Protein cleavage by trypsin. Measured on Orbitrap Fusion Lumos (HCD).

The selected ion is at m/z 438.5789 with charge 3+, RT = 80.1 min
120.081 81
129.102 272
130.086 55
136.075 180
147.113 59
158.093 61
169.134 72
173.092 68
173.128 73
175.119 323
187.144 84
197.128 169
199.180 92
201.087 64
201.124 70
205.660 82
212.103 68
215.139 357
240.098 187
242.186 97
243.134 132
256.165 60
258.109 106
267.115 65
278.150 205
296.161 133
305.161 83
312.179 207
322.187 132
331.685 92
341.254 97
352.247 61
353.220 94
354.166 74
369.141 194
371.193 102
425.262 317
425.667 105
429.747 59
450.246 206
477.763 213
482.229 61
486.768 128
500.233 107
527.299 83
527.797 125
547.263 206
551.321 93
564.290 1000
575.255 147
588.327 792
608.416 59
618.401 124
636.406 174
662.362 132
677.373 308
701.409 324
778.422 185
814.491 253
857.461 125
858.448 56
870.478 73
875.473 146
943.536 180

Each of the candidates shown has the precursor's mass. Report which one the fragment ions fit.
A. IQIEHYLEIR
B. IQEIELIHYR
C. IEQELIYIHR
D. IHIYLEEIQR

IEQELIYIHR, choice C.

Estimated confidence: 0.99
Fragment matches:
ion	m/z
y4	588.327
a2	215.139
y5	701.409
y1	175.119
y3	425.262
y6	814.491
y2	312.179
Y immonium	136.075
y7	943.536
b2	243.134
b4	500.233
b3	371.193
y8-H2O 2+	527.299
b3-NH3	354.166
b4-H2O	482.229
y1-NH3	158.093